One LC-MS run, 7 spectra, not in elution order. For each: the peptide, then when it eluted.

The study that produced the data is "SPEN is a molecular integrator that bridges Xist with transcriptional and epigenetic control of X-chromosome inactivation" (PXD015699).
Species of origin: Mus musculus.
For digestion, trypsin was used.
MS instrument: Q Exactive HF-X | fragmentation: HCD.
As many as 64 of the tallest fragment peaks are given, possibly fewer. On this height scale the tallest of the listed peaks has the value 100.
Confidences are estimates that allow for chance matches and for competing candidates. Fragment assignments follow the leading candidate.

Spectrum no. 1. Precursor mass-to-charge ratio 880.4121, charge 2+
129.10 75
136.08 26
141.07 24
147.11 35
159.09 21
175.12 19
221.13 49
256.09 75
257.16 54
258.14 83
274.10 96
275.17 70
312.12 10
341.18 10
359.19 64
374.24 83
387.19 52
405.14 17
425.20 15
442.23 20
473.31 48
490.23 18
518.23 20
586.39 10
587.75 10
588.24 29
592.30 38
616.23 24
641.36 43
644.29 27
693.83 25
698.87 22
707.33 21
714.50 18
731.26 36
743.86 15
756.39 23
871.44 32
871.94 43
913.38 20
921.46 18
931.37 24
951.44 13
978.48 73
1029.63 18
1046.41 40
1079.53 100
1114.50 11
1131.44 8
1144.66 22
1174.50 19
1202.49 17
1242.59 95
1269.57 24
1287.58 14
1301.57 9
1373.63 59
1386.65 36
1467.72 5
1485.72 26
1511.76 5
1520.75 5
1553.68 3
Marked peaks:
- y1-H2O, 129.10
- imm Y, 136.08
- b2-H2O, 141.07
- y1, 147.11
- imm W, 159.09
- b3-H2O, 256.09
- b3, 274.10
- a4, 359.19
- b4, 387.19
- a5, 490.23
- b5, 518.23
- y4, 592.30
- y5, 707.33
- y12++, 743.86
- y7, 921.46
- y8, 978.48
- y9, 1079.53
- y10, 1242.59
- y11, 1373.63
Interpretation: GTDIMYTGTLDCWRK (0.99)
Retention time: 62.0 min

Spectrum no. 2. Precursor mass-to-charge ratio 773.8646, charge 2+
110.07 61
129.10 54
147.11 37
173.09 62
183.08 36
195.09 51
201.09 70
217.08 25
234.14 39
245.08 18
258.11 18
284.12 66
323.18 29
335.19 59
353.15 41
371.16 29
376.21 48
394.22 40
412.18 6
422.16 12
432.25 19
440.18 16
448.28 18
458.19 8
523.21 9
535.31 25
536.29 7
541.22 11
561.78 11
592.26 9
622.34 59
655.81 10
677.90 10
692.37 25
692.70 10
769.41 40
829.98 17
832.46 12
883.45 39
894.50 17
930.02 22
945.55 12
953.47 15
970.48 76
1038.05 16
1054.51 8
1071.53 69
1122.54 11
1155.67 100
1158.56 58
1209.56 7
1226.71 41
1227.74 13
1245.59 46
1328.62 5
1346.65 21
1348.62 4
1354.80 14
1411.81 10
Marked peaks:
- y1-H2O, 129.10
- y1, 147.11
- a2, 173.09
- b2-H2O, 183.08
- b2, 201.09
- y2, 234.14
- b3-H2O, 284.12
- y3, 335.19
- b4-H2O, 371.16
- y4, 448.28
- b5-H2O, 458.19
- y5, 535.31
- y6, 622.34
- y7, 769.41
- y8, 883.45
- y9, 970.48
- y10-NH3, 1054.51
- y10, 1071.53
- y11, 1158.56
- y12, 1245.59
- y13, 1346.65
Interpretation: EATSSTSNFSSLTSK (0.99)
Retention time: 39.2 min

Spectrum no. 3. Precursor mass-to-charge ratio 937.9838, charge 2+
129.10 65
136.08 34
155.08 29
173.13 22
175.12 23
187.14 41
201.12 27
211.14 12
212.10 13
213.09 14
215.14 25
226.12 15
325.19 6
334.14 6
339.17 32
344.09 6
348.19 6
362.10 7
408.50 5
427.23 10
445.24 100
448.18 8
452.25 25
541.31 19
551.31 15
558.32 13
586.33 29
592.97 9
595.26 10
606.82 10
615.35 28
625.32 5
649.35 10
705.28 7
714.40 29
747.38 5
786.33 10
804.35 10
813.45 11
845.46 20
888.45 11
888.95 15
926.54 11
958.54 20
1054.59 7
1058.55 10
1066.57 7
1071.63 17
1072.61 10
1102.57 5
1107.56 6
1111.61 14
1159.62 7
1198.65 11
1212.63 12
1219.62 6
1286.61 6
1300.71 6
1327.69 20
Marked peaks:
- y1-H2O, 129.10
- a2, 187.14
- b2, 215.14
- internal GLPG, 325.19
- internal EEC-H2O, 344.09
- y4, 348.19
- internal EEC, 362.10
- y5-H2O, 427.23
- y5, 445.24
- y6, 558.32
- y7, 615.35
- b6, 705.28
- y8, 714.40
- b7-H2O, 786.33
- b7, 804.35
- y9, 845.46
- y10, 958.54
- y11-NH3, 1054.59
- y11, 1071.63
Interpretation: TIEECEVILMVGLPGSGK (0.99)
Retention time: 93.6 min

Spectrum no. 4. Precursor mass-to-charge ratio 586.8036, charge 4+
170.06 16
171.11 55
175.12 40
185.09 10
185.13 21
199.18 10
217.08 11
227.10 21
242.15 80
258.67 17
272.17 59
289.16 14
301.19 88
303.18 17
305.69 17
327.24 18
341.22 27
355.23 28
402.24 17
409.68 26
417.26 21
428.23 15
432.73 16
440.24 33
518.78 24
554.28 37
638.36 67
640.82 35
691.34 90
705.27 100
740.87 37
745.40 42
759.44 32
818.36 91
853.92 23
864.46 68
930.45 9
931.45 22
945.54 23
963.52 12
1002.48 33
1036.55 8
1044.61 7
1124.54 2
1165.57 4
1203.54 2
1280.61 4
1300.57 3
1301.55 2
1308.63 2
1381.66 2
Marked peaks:
- y1, 175.12
- b2, 185.09
- y4++, 258.67
- y2, 289.16
- y3, 417.26
- b4, 428.23
- b8++, 432.73
- y8++, 518.78
- b6, 638.36
- y10++, 640.82
- y11++, 691.34
- y12++, 740.87
- y6, 745.40
- y14++, 853.92
- b8, 864.46
- b9, 963.52
- y8, 1036.55
- y10, 1280.61
- y11, 1381.66
Interpretation: SPSRPLPEVTDEYKNDVKNR (0.99)
Retention time: 33.5 min

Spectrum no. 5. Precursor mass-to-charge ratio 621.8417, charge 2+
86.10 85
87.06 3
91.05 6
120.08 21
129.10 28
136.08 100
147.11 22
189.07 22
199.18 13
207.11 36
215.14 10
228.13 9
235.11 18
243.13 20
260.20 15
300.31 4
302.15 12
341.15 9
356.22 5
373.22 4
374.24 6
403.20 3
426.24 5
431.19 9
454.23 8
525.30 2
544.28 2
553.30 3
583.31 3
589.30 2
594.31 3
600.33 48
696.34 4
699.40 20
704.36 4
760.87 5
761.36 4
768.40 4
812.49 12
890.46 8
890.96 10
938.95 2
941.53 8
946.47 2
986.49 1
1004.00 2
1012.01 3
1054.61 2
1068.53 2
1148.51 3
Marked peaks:
- imm L/I, 86.10
- imm N, 87.06
- y1-H2O, 129.10
- y1, 147.11
- b2, 189.07
- internal LE-CO, 215.14
- internal NI, 228.13
- internal LE, 243.13
- y2, 260.20
- b3, 302.15
- internal PEN, 341.15
- y3, 374.24
- a4, 403.20
- b4, 431.19
- internal PENI, 454.23
- b5, 544.28
- y5-NH3, 583.31
- y5, 600.33
- y6, 699.40
- y7, 812.49
- y8, 941.53
- y9, 1054.61
Interpretation: GMLEIVPENIK (0.99)
Retention time: 65.5 min

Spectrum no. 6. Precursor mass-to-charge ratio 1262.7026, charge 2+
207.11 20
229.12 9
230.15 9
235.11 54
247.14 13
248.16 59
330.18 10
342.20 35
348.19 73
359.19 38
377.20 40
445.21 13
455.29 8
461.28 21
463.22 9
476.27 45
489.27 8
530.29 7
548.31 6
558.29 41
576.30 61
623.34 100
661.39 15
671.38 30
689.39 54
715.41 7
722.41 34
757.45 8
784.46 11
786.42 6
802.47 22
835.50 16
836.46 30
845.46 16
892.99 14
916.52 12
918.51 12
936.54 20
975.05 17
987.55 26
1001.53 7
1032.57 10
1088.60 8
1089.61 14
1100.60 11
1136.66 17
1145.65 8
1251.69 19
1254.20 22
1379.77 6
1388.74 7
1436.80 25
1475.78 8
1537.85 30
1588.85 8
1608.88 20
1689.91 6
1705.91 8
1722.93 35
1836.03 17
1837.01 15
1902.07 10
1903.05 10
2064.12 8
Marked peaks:
- a2, 207.11
- internal LD, 229.12
- y2-H2O, 230.15
- b2, 235.11
- internal VF, 247.14
- y2, 248.16
- b3-H2O, 330.18
- internal LLD, 342.20
- b3, 348.19
- y3-H2O, 359.19
- y3, 377.20
- internal LLDL, 455.29
- b4, 461.28
- y4, 476.27
- internal FLLD, 489.27
- a5, 548.31
- b5-H2O, 558.29
- b5, 576.30
- y5, 623.34
- a6, 661.39
- b6-H2O, 671.38
- b6, 689.39
- y6, 722.41
- b7-H2O, 784.46
- b15-NH3++, 786.42
- b7, 802.47
- y7, 835.50
- b16-H2O++, 836.46
- b16++, 845.46
- b17-H2O++, 892.99
- b8, 916.52
- y17++, 918.51
- y8, 936.54
- y18++, 975.05
- b9, 987.55
- y19++, 1032.57
- b10, 1088.60
- y10, 1136.66
- y21++, 1145.65
- y11, 1251.69
- p-NH3++, 1254.20
- y12, 1379.77
- b13, 1388.74
- y13, 1436.80
- b14, 1475.78
- y14, 1537.85
- b15, 1588.85
- y15, 1608.88
- b16, 1689.91
- y16-NH3, 1705.91
- y16, 1722.93
- b18, 1902.07
- y19, 2064.12
Interpretation: SFLLDLLNATGKDSLTLVFVETK (0.99)
Retention time: 105.8 min

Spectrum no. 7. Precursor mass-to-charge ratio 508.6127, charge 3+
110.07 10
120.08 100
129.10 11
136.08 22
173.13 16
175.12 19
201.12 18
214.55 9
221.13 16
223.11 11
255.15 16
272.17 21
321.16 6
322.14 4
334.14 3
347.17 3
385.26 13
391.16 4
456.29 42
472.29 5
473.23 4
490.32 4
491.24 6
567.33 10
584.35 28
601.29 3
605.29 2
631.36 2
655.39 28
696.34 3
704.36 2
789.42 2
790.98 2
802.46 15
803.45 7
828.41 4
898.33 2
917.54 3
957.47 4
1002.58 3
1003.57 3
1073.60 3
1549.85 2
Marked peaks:
- imm F, 120.08
- imm Y, 136.08
- a2, 173.13
- y1, 175.12
- b2, 201.12
- y2-NH3, 255.15
- y2, 272.17
- internal SYA, 322.14
- internal FAQ, 347.17
- y3, 385.26
- y4, 456.29
- y5-NH3, 567.33
- y5, 584.35
- y6, 655.39
- b7-H2O, 704.36
- y7, 802.46
- y9, 1002.58
Interpretation: VTSYASLFAQALPR (0.99)
Retention time: 78.4 min